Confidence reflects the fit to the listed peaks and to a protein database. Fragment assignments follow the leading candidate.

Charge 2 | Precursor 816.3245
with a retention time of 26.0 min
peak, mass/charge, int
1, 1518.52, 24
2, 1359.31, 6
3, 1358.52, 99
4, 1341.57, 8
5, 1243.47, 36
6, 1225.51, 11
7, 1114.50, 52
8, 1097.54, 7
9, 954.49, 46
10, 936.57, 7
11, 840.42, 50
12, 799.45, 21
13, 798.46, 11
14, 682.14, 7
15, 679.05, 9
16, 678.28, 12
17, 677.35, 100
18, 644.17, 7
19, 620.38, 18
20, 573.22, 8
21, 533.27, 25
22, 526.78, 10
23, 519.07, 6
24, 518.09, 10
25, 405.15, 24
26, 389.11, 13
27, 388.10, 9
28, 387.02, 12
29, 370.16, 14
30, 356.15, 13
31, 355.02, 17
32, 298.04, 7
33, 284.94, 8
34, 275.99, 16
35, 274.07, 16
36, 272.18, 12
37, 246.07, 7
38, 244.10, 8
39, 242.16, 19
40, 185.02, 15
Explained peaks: y1 +R(+10.01) at 185.02 | y2 +G at 242.16 | y3 +Q at 370.16 | y4 +Y at 533.27 | y5 +S at 620.38 | y6 +G at 677.35 | y7 +Y at 840.42 | y8 +N at 954.49 | y9 +C(+57.02) at 1114.50 | y10 +E at 1243.47 | y11 +D at 1358.52 | y12 +C(+57.02) at 1518.52 | b2 +IC(+57.02) at 274.07 | b3 +D at 389.11 | b4 +E at 518.09 | y8-H2O at 936.57 | y9-NH3 at 1097.54 | y10-H2O at 1225.51 | y11-NH3 at 1341.57 | a2 at 246.07
Putative peptide: IC(+57.02)DEC(+57.02)NYGSYQGR(+10.01)
Match confidence: 99%
Alternatives: none
Mods: carbamidomethylation on C2, carbamidomethylation on C5 and a heavy SILAC label on R13; Matched intensity: 72%; Cleavages seen: 12 of 12; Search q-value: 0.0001; Protein match: PHD finger-like domain-containing protein 5A (PHF5A, Q7RTV0); Location: 45-57; Species: Homo sapiens; Precursor neutral mass: 1630.634 Da

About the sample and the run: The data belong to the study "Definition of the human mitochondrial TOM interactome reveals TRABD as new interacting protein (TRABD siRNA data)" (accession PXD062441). Sample: Homo sapiens. Conditions of this sample: strain: HEK293 Flp-In T-REx; material: whole cell lysate; medium: SILAC DMEM high glucose with 10% dialyzed FBS; time: 72 h after siRNA transfection; silac mix: TRABD siRNA versus non-targeting siRNA. Protease for the digest: trypsin. Fragmentation was carried out by HCD, with Orbitrap Ascend as the instrument. Low-resolution MS/MS; allow 0.5 m/z on fragment masses.